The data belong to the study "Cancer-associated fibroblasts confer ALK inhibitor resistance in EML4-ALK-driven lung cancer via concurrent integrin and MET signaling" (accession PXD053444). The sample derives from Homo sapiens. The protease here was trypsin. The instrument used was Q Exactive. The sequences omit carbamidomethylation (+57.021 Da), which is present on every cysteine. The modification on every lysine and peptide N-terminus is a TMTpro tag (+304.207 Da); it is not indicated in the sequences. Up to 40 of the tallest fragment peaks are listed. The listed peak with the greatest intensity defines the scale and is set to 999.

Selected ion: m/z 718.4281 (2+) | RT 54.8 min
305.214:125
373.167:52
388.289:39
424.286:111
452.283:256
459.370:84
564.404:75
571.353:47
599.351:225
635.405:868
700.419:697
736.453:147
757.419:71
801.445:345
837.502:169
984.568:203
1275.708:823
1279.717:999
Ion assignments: y3 +PSK 635.41, y4 +T 736.45, y5 +T 837.50, y6 +F 984.57, b1 +F 452.28, b2 +F 599.35, b4 +TT 801.45, a1 424.29, a2 571.35, cleaved tag 305.21
Match: FFTTPSK
Conf.: confident
Mods: only the fixed ones
Formula: C56[13C]14H108N10[15N]4O17
Theoretical neutral mass: 1434.8368 Da
Error: +3.4 ppm
Matched intensity: 47%
Stretches of unproven order: P5-K7